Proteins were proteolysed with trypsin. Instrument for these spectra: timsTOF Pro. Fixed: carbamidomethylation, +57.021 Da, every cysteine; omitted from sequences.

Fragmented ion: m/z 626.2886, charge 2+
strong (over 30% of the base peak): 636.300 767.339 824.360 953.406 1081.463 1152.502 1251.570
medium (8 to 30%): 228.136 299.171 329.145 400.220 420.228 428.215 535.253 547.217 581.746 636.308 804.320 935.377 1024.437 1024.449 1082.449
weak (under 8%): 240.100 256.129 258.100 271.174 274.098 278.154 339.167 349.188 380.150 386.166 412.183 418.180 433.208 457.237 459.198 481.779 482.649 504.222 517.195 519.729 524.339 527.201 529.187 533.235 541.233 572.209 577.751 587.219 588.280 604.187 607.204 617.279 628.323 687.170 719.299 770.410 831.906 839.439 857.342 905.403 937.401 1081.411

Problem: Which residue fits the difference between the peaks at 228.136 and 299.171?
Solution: gap=71.035; residue=alanine (A); residue mass=71.037

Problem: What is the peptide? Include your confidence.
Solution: {"VAGAEGMTDAAMK": "99%"}

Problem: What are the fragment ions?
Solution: 228.136 -> b(3) | 271.174 -> a(4) | 278.154 -> y(2) | 299.171 -> b(4) | 329.145 -> int(AGAE) | 349.188 -> y(3) | 400.220 -> a(5) | 420.228 -> y(4) | 428.215 -> b(5) | 504.222 -> y(10)-NH3 2+ | 535.253 -> y(5) | 541.233 -> y(11) 2+ | 617.279 -> precursor-H2O 2+ | 636.300 -> y(6) | 767.339 -> y(7) | 824.360 -> y(8) | 953.406 -> y(9) | 1024.449 -> y(10) | 1081.463 -> y(11) | 1152.502 -> y(12) | 1251.570 -> precursor

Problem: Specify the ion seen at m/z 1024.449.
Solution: m/z 1024.449 is labelled y(10), which refers to the last 10 residues (AEGMTDAAMK), charge 1+.

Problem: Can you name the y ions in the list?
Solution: y2, y3, y4, y5, y6, y7, y8, y9, y10, y11 and y12.

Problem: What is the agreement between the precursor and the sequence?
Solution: The calculated m/z comes out at 626.2890, for an error of -0.7 ppm.

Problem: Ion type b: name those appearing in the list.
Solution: b3, b4 and b5.